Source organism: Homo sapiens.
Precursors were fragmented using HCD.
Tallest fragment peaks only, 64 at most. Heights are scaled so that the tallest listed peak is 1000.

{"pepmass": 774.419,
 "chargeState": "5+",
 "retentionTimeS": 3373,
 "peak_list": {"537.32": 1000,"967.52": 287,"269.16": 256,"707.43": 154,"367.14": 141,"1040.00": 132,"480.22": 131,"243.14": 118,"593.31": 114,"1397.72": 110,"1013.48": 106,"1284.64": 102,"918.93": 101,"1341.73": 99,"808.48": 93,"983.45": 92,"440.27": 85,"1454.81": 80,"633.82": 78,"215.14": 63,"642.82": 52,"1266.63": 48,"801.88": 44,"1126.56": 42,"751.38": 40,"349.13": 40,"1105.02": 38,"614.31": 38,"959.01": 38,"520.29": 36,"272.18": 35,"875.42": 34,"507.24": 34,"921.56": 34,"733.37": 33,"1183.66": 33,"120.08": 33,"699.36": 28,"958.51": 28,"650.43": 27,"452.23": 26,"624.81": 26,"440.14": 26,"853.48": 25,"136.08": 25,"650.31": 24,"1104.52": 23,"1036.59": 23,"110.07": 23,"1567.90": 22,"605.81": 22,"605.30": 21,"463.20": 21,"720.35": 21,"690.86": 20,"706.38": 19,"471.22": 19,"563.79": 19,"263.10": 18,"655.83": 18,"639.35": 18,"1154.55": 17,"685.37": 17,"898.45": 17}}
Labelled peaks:
y2 272.18
y4 440.27
y5 537.32
y5²⁺ 269.16
y7 707.43
y8 808.48
y9 921.56
b17²⁺ 959.01
y5-NH3 520.29
int LT 215.14
int EL 243.14
imm. F 120.08
imm. Y 136.08
Peptide call: QPGVLIQVYEGERAM[+15.9949]TKDNNLLGKFELTGIPPAPR - low
Measured neutral mass: 3867.059 Da